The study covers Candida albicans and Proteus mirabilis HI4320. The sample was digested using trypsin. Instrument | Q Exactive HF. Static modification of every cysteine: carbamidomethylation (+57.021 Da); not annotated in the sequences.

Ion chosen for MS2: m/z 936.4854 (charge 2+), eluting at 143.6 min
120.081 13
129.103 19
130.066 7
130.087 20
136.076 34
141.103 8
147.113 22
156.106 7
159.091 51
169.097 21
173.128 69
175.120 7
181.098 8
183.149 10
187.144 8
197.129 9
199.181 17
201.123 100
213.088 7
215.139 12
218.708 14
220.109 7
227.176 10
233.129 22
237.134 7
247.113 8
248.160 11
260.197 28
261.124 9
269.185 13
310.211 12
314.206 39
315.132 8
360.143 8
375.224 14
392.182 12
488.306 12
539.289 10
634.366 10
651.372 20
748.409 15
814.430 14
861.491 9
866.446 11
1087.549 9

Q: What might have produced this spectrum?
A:
* SLLLTEEGQSYYLDIK 0.99

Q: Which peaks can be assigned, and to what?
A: 201.123 is b2, 173.128 is a2, 314.206 is b3, 136.076 is imm Y, 260.197 is y2, 147.113 is y1, 651.372 is y5, 130.087 is y1-NH3, 129.103 is y1-H2O, 199.181 is int(LL-CO), 375.224 is y3, 814.430 is y6, 392.182 is int(YLD), 215.139 is int(LT), 488.306 is y4, 227.176 is int(LL), 197.129 is int(LT-H2O), 315.132 is int(EGQ), 187.144 is int(LT-CO)